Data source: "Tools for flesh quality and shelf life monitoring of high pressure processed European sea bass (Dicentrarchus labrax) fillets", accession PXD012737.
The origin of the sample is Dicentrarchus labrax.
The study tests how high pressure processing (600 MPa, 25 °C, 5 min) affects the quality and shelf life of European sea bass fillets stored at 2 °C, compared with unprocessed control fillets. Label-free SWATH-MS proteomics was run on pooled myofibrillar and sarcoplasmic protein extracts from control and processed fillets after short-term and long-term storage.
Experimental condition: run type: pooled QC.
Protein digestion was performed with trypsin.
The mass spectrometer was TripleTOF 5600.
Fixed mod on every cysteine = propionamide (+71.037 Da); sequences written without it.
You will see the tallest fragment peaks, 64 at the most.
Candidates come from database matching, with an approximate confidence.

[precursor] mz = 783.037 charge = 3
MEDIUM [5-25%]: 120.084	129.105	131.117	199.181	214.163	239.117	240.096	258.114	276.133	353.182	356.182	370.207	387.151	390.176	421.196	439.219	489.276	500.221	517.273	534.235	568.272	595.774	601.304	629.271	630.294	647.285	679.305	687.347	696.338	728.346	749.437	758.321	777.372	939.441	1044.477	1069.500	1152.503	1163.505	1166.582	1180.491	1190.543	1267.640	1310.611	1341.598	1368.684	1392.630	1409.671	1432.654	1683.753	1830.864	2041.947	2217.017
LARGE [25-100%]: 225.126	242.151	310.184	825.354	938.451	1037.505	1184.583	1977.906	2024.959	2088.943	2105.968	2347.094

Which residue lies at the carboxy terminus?
Lysine (K)

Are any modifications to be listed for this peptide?
Modified: yes (oxidation on M9).

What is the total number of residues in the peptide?
18 amino acid residues.

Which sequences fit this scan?
LQQFFNHTM[Oxidation]FVLEQEEYK
Reliability: 0.99
Close rivals: none close

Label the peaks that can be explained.
439.219 -> y3 | 568.272 -> y4 | 825.354 -> y6 | 938.451 -> y7 | 1037.505 -> y8 | 1184.583 -> y9 | 1432.654 -> y11 | 1683.753 -> y13 | 1830.864 -> y14 | 1977.906 -> y15 | 2105.968 -> y16 | 242.151 -> b2 | 370.207 -> b3 | 517.273 -> b4 | 1310.611 -> b10 | 1409.671 -> b11 | 679.305 -> y5-NH3 | 1166.582 -> y9-H2O | 2088.943 -> y16-NH3 | 1044.477 -> y16-H2O^2 | 2217.017 -> y17-NH3 | 225.126 -> b2-NH3 | 353.182 -> b3-NH3 | 647.285 -> b10-NH3^2 | 1392.630 -> b11-NH3 | 696.338 -> b11-H2O^2 | 777.372 -> p-NH3^3 | 2347.094 -> p | 276.133 -> int QF | 387.151 -> int EQE